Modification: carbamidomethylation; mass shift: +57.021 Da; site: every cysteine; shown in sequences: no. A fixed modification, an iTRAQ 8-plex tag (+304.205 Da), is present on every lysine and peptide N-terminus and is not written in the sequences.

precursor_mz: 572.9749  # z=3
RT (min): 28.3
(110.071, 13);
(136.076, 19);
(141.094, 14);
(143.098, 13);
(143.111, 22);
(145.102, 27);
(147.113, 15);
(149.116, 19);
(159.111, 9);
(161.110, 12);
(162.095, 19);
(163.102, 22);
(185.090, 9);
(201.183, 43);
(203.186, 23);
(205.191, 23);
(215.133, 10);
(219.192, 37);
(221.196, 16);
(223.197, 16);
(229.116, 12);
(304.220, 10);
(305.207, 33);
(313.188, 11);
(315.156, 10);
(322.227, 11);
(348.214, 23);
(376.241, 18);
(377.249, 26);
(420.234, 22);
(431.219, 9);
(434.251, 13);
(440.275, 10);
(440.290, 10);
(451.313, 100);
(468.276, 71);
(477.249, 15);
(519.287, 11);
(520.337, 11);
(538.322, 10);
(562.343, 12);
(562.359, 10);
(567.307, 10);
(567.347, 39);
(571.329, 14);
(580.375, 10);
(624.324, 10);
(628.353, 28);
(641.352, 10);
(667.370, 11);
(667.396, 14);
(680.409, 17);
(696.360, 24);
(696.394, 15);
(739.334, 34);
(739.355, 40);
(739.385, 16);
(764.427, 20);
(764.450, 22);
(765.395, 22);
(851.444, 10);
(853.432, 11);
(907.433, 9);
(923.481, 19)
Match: DGFDITPSEK (confidence 99%)
Modified residues: only the fixed ones; Elemental formula: C62[13C]14H121N17[15N]2O25; Calculated mass: 1715.9191 Da; Mass error: -9.5 ppm; Matched intensity: 20%; Source protein: Titin (TTN, A0ABI8A553); Location: 7254-7263; Observed mass: 1715.903 Da
Ions assigned:
y1+: 451.313
y3+: 667.396
y4+: 764.450
b1+: 420.234
b2+: 477.249
b3+: 624.324
b4+: 739.355
y2-H2O+: 562.343
prec-NH3+++: 567.307

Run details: organism=Felis catus. Sample conditions: time: 7 days post-infection. The digestion used trypsin. Acquisition was done on TripleTOF 5600.